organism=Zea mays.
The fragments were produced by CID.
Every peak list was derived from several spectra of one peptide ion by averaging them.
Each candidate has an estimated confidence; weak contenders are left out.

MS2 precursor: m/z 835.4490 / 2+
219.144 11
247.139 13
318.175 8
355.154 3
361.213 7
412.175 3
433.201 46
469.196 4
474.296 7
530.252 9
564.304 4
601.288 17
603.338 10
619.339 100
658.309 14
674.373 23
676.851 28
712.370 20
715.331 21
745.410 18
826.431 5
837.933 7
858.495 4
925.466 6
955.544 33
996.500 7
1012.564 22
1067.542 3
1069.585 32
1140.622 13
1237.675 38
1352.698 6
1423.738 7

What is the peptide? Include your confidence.
FVADPAGGPLAAELSVR
ID confidence: 0.99

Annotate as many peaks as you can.
y3 361.213
y4 474.296
y5 603.338
y6 674.373
y7 745.410
y8 858.495
y9 955.544
y10 1012.564
y11 1069.585
y12 1140.622
y13 1237.675
y13(2+) 619.339
y14 1352.698
y14(2+) 676.851
y15 1423.738
y15(2+) 712.370
b2 247.139
b3 318.175
b4 433.201
b5 530.252
b6 601.288
b7 658.309
b8 715.331
b10 925.466
b11 996.500
b12 1067.542
a2 219.144
p-H2O(2+) 826.431
int(ADPA) 355.154

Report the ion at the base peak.
What appears at m/z 619.339 is y13(2+), namely the last 13 residues (PAGGPLAAELSVR), charge 2+.

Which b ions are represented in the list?
b2, b3, b4, b5, b6, b7, b8, b10, b11 and b12.

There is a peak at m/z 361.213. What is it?
Ion: y3. m/z: 361.213. Corresponds to the last 3 residues (SVR), charge 1+.